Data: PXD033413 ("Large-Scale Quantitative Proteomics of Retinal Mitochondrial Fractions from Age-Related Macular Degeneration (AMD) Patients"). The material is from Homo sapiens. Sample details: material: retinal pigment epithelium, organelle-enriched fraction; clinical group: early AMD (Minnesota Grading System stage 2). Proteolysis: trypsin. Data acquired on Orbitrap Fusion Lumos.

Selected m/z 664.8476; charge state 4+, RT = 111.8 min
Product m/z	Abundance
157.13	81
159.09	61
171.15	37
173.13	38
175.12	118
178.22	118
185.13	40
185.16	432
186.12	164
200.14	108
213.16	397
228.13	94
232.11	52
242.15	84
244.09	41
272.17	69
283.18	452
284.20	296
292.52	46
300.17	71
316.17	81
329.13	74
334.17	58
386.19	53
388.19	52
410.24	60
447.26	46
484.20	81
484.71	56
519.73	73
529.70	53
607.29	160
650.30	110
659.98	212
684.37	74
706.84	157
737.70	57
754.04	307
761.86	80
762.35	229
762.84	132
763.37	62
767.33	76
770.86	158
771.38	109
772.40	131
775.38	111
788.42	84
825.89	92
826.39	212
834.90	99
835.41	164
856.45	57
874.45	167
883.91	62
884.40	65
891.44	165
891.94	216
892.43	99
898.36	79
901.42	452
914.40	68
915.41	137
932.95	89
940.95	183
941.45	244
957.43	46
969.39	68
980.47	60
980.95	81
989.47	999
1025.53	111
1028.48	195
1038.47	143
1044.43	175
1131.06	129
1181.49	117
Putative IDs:
#1 VLALPGKPPFLTQLHSC[Carbamidomethyl]FQTMDR, probability 99%
Modifications: carbamidomethylation on C17; Precursor mass error: -2.0 ppm; Cleavages seen: 11 of 22; Neutral mass: 2655.361 Da; Order not shown by the fragments: V1-L2, P5-K7, F10-L11, T12-L14, S16-F18, Q19-D22
Ion assignments: y(1) at 175.12, y(5) at 650.30, y(8) at 1044.43, y(9) at 1181.49, y(12)++ at 762.35, y(14)++ at 892.43, y(15)++ at 940.95, y(16)++ at 989.47, y(16)+++ at 659.98, y(19)+++ at 754.04, b(2) at 213.16, b(3) at 284.20, y(14)-NH3++ at 883.91, y(16)-H2O++ at 980.47, y(16)-NH3++ at 980.95, a(2) at 185.16, int. PGK at 283.18, y(15)++ 13C at 941.45
Further peaks fit a co-eluting peptide: FSVIC[Carbamidomethyl]PAVLQQLNFHPC[Carbamidomethyl]EDRPK (4+, m/z 664.58): b(4) at 447.26, b(5) at 607.29, b(7) at 775.38, b(8) at 874.45, y(7) at 901.42